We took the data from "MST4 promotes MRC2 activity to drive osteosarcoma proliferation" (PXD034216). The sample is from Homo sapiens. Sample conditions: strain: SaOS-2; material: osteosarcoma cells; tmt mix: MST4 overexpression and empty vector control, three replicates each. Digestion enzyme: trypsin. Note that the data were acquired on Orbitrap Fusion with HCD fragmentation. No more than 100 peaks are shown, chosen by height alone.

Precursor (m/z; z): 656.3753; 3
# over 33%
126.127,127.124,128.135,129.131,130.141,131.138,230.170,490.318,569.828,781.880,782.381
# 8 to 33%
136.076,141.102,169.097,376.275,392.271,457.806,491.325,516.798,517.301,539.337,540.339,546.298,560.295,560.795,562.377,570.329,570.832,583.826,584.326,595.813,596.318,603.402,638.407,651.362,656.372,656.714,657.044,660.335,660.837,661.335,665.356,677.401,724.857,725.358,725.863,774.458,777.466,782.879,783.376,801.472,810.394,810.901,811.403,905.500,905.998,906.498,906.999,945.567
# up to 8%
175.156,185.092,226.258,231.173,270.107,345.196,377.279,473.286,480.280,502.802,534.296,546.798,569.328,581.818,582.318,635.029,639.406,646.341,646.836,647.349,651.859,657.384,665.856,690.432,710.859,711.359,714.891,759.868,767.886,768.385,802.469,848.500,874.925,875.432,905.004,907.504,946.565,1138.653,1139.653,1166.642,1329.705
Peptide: SRK[+229.1629]ESYSVYVYK[+229.1629] (prob. 30%) or none of these (prob. 70%)
Fragment ions: 376.275 = y1; 539.337 = y2; 638.407 = y3; 801.472 = y4; 534.296 = b7^2+; 1166.642 = b8; 583.826 = b8^2+; 1329.705 = b9; 665.356 = b9^2+; 714.891 = b10^2+; 1138.653 = a8; 656.372 = parent^3+; 136.076 = Y immonium; 230.170 = cleaved tag; 126.127 = reporter; 127.124 = reporter; 128.135 = reporter; 129.131 = reporter; 130.141 = reporter; 131.138 = reporter; 231.173 = cleaved tag M+1; 377.279 = y1 M+1; 540.339 = y2 M+1; 584.326 = b8^2+ M+1; 639.406 = y3 M+1; 665.856 = b9^2+ M+1; 802.469 = y4 M+1; 1139.653 = a8 M+1